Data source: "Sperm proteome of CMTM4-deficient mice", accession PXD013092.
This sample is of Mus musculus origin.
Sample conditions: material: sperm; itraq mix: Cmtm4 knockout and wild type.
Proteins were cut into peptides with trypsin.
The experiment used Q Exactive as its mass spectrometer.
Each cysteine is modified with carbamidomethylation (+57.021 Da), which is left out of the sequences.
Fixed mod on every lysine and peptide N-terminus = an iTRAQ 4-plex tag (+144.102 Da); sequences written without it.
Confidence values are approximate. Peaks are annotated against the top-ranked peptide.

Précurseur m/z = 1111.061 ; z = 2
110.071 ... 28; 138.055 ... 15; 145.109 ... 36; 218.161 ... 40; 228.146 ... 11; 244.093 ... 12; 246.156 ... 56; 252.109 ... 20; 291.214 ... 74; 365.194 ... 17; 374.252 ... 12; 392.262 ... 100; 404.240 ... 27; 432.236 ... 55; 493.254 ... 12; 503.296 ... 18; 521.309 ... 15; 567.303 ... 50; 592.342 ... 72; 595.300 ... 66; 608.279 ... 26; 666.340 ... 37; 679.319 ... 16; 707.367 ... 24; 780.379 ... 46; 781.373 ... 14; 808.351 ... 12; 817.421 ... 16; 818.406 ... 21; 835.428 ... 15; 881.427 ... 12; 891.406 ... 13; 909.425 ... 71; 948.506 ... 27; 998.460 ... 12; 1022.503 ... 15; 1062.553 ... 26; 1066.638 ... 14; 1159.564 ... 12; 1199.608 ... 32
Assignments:
y1 +K	291.214
y2 +T	392.262
y3 +E	521.309
y4 +A	592.342
y5 +D	707.367
y6 +Q	835.428
y7 +L	948.506
y8 +N	1062.553
y9 +H	1199.608
b1 +T	246.156
b2 +W	432.236
b3 +Y	595.300
b4 +A	666.340
b5 +N	780.379
b6 +E	909.425
b7 +I	1022.503
b8 +H	1159.564
y2-H2O	374.252
y3-H2O	503.296
y6-H2O	817.421
y6-NH3	818.406
b6-H2O	891.406
a1	218.161
a2	404.240
a3	567.303
a6	881.427
NE internal	244.093
HN internal	252.109
IHN internal	365.194
HNLQ internal	493.254
imm H	110.071
tag ion	145.109
Best candidate: TWYANEIHNLQDAETK, probability 99%
Modifications: only the fixed ones | Elemental formula: C93[13C]6H149N25[15N]2O31 | Backbone bonds with an ion: 15 of 15 | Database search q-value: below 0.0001 | Measured neutral mass: 2220.107 Da | Residues the ladder does not order: none